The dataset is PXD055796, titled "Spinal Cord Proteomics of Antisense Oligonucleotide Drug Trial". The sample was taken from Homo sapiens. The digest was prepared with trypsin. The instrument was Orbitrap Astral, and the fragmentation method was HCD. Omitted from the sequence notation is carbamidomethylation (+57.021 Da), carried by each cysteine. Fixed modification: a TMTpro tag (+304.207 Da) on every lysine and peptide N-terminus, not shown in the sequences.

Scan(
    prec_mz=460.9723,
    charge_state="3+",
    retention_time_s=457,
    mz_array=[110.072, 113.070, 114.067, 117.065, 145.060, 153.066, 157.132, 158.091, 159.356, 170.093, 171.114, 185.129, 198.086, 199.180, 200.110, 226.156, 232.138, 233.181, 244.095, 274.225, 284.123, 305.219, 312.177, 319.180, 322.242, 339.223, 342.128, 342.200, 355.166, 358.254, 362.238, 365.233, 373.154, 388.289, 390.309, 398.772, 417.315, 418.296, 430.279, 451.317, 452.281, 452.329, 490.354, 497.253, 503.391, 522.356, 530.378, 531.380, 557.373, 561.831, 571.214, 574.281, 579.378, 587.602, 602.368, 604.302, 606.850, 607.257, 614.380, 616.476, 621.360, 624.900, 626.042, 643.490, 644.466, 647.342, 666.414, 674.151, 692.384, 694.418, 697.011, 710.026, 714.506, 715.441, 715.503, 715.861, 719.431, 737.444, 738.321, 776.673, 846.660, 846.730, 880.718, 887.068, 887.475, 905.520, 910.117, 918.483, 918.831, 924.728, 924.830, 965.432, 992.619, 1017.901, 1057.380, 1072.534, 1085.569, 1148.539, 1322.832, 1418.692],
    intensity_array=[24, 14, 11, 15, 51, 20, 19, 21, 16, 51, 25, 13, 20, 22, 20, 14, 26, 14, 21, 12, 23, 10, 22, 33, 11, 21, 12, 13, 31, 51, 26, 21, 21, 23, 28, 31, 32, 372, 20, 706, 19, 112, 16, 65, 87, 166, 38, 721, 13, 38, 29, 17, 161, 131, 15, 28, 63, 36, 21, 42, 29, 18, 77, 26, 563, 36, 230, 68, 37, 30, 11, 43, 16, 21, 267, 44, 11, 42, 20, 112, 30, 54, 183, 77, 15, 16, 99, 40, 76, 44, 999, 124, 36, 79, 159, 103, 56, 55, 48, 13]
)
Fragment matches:
- 451.317: y1
- 522.356: y2
- 579.378: y3
- 666.414: y4
- 737.444: y5
- 418.296: b1
- 531.380: b2
- 644.466: b3
- 715.503: b4
- 719.431: y5-18
- 390.309: a1
- 503.391: a2
- 616.476: a3
- 117.065: SG-28 internal
- 145.060: SG internal
- 157.132: LA-28 internal
- 185.129: LA internal
Proposed peptide: LLLASGAK
P(correct): 0.99
Calculated monoisotopic mass: 1379.8997 Da | Precursor mass error: -3.4 ppm | Share of listed intensity explained: 45% | Bond coverage: 7 of 7 | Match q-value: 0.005 | Species: Homo sapiens